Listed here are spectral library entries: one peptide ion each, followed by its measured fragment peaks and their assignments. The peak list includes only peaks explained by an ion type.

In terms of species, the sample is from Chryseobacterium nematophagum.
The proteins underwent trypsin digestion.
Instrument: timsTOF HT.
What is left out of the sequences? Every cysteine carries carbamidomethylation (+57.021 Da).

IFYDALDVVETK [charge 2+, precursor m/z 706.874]
[261.1566,15] b2
[575.3456,19] y5
[690.3710,32] y6
[698.3676,18] parent-NH3 2+
[803.4507,56] y7
[838.4023,16] b7
[874.4798,42] y8
[989.5159,77] y9
[1152.5751,100] y10
[1299.6549,34] y11
[1412.7252,48] parent
Estimated confidence: 0.99

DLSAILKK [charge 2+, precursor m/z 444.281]
[201.1232,14] a2
[227.1757,4] int. IL
[257.1985,3] y2-H2O
[272.1602,7] int. LSA
[275.2072,13] y2
[288.1545,3] a3
[316.1503,4] b3
[386.7658,3] y7 2+
[387.1916,5] b4
[388.2933,17] y3
[501.3739,25] y4
[572.4119,46] y5
[641.4282,11] y6-H2O
[659.4431,100] y6
[887.5529,25] parent
Estimated confidence: 0.99

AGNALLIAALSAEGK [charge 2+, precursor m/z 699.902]
[243.1049,12] b3
[288.1224,8] int. SAE
[298.2151,6] int. ALL
[299.1727,5] int. NAL
[314.1440,19] b4
[409.2170,9] b5-H2O
[410.2010,14] b5-NH3
[491.2480,43] y5
[523.2889,19] b6-NH3
[540.3049,6] b6
[604.3304,23] y6
[675.3683,24] y7
[724.4479,5] b8
[746.4105,34] y8
[767.4747,5] a9
[795.4768,6] b9
[859.4883,100] y9
[972.5759,29] y10
[1085.6630,23] y11
Estimated confidence: 0.99